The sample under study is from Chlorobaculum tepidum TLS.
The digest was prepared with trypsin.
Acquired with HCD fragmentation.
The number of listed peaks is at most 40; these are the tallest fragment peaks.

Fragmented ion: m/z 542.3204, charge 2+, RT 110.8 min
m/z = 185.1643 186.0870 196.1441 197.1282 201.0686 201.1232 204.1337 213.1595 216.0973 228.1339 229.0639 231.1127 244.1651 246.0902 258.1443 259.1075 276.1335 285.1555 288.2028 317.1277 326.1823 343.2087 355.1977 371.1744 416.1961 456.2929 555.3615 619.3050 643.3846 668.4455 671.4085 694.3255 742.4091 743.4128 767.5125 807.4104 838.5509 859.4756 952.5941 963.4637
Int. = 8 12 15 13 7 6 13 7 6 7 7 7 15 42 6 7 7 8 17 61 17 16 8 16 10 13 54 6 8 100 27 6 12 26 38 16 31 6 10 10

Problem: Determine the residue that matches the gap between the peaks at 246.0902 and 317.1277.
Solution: Gap 71.0375: alanine (A), residue mass 71.0371.

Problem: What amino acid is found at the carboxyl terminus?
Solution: The residue is arginine (R).

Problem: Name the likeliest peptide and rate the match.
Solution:
1. MNAVIVIPAR - very strong

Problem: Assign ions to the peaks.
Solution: y3 (343.2087); y4 (456.2929); y5 (555.3615); y6 (668.4455); y7 (767.5125); y8 (838.5509); y9 (952.5941); b2 (246.0902); b3 (317.1277); b4 (416.1961); y3-NH3 (326.1823); b2-NH3 (229.0639); internal VI-CO (185.1643); internal NA (186.0870); internal VI (213.1595); internal NAV (285.1555)

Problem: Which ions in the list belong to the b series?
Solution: b2, b3 and b4.

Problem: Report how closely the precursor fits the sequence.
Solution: Against the calculated m/z of 542.3208, the error is -0.7 ppm.

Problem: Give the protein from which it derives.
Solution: 3-deoxy-manno-octulosonate cytidylyltransferase (kdsB, Q8KBF7), residues 1 to 10.

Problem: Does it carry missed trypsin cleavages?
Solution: Zero.